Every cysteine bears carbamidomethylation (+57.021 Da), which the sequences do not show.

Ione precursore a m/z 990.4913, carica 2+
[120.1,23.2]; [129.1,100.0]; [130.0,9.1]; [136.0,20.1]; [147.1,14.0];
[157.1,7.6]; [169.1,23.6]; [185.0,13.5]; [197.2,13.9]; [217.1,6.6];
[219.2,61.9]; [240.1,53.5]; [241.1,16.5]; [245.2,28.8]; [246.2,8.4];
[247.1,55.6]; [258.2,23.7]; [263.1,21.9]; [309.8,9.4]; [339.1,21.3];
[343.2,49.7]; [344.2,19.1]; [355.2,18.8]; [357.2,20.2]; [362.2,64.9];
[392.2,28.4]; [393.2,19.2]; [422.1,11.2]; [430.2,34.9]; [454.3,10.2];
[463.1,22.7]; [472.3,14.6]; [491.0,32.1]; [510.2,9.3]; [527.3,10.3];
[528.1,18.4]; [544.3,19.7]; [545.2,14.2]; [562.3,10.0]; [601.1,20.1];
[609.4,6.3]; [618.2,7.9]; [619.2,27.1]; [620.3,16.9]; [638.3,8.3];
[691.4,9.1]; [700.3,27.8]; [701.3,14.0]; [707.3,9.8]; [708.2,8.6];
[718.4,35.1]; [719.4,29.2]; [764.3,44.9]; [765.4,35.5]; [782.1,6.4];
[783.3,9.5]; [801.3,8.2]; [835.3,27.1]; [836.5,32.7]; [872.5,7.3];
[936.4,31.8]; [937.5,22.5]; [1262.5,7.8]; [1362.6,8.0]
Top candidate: VFDEKVYYTAGYNSPVK
Estimated probability: 0.99
PTMs: none; Calculated mass: 1978.9676 Da; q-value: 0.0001; Precursor neutral mass: 1978.968 Da; Residues the ladder does not order: V1-F2, P15-V16
Labelled peaks:
* 147.1 = y1
* 343.2 = y3
* 430.2 = y4
* 544.3 = y5
* 707.3 = y6
* 764.3 = y7
* 835.3 = y8
* 936.4 = y9
* 1262.5 = y11
* 247.1 = b2
* 362.2 = b3
* 491.0 = b4
* 619.2 = b5
* 718.4 = b6
* 129.1 = y1-H2O
* 601.1 = b5-H2O
* 700.3 = b6-H2O
* 219.2 = a2
* 463.1 = a4
* 120.1 = imm. F
* 136.0 = imm. Y
* 937.5 = y9+i

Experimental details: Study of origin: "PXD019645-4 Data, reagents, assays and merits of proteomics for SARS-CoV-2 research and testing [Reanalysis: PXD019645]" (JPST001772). The proteins had been digested by trypsin. MS/MS acquired on Orbitrap Fusion Lumos. Fragment masses are of low resolution, good to about 0.5 m/z.